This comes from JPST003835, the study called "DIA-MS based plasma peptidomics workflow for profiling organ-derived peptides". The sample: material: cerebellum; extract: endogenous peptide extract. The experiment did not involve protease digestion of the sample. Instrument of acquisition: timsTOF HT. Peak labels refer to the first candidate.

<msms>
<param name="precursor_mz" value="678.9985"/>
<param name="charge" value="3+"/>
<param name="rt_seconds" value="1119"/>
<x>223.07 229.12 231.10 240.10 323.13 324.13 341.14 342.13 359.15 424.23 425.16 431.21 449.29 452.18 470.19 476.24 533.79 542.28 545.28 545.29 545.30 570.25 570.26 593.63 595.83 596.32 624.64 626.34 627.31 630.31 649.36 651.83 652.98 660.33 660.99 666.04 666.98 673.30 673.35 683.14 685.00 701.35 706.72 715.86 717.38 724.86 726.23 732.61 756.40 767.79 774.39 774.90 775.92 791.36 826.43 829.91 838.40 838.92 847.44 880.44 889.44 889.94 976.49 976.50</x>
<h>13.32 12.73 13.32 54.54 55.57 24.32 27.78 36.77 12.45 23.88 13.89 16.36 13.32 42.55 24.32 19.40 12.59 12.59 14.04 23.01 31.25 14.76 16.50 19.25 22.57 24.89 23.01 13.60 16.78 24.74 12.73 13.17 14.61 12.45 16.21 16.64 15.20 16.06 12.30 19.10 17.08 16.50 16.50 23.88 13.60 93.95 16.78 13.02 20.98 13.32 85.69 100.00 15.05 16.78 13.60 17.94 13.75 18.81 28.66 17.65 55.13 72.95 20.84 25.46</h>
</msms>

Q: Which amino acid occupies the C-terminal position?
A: Lysine, written K.

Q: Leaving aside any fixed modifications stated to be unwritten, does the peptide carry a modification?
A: No reportable modification.

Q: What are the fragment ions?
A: 476.24 [y4], 847.44 [y8], 424.23 [y8 2+], 976.50 [y9], 545.29 [y10 2+], 595.83 [y11 2+], 660.33 [y12 2+], 724.86 [y13 2+], 774.39 [y14 2+], 838.92 [y15 2+], 889.44 [y16 2+], 359.15 [b3], 651.83 [y12-NH3 2+], 715.86 [y13-H2O 2+], 829.91 [y15-H2O 2+], 880.44 [y16-H2O 2+], 240.10 [b2-H2O], 341.14 [b3-H2O], 342.13 [b3-NH3], 470.19 [b4-H2O], 570.25 [b5-NH3], 229.12 [int. EV], 231.10 [int. TE], 596.32 [y11 2+ iso1], 774.90 [y14 2+ iso1], 889.94 [y16 2+ iso1]

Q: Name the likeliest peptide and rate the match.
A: EQTEVEETIEATKAEEAK (99%)

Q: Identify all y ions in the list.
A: y4, y8, y9, y10, y11, y12, y13, y14, y15 and y16.

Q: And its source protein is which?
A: Neurofilament light polypeptide (Nefl, P08551), residues 451 to 468.

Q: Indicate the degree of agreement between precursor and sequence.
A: theoretical_mz=678.9953; error=+4.7 ppm.

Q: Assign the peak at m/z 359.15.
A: mz=359.15; ion=b3; description=the first 3 residues (EQT), charge 1+